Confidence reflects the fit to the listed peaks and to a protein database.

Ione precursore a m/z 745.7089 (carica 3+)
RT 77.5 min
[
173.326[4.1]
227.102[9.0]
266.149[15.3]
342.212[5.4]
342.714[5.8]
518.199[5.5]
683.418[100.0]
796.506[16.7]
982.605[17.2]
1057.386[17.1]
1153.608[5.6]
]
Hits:
* QGYWYEDDPVSVLPGLQLR - weak, 60%
Observed mass: 2234.105 Da
Annotation:
683.42	y6+
982.61	y9+
1057.39	b8+
796.51	y7+
518.20	b4-NH3+
342.21	y6++

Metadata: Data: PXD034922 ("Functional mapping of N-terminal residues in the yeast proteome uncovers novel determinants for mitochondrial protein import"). Sample species: Saccharomyces cerevisiae. Conditions of this sample: strain: BY4741; material: cells; genotype: ARD1-protein A tagged; treatment: bait Ard1p (NatA); extract: IgG affinity purification of translating ribosomes (sel-TRAP). Cleavage enzyme: trypsin. Instrument: Q Exactive, HCD.